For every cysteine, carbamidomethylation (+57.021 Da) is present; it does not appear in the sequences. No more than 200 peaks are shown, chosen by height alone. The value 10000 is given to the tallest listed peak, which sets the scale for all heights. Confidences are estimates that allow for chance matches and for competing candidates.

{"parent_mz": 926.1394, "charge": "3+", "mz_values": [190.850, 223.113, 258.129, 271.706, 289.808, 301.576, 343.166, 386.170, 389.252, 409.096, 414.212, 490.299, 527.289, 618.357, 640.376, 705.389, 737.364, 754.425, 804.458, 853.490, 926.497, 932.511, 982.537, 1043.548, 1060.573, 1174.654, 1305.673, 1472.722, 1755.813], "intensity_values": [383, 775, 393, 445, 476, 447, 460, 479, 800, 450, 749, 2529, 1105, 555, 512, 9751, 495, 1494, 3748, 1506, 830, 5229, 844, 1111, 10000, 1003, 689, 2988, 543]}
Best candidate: ARDAILNVENFNDMIQQVSQTTLR
Probability: 99%
PTMs: none | Calculated mass: 2775.3974 Da | Error: -0.4 ppm | Cleavages seen: 15 of 23 | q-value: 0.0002 | Observed mass: 2775.396 Da | Residues whose order the peaks leave open: A1-D3, N10-D13, M14-I15, T22-R24
Assignments: 389.252 -> y3 | 490.299 -> y4 | 618.357 -> y5 | 705.389 -> y6 | 804.458 -> y7 | 932.511 -> y8 | 1060.573 -> y9 | 343.166 -> b3 | 414.212 -> b4 | 527.289 -> b5 | 640.376 -> b6 | 754.425 -> b7 | 853.490 -> b8 | 982.537 -> b9 | 1472.722 -> b13 | 1043.548 -> y9-17

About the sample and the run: This sample is of Nitrososphaera viennensis EN76 origin. Experimental condition: strain: EN76; material: cells; treatment: copper limitation (TETA chelator); time: 13 days; extract: TRIzol protein extract. The proteins were cleaved with trypsin. Which instrument? Q Exactive Plus. These are deconvoluted peaks, so an ion of higher charge, the precursor included, can appear at its 1+ m/z.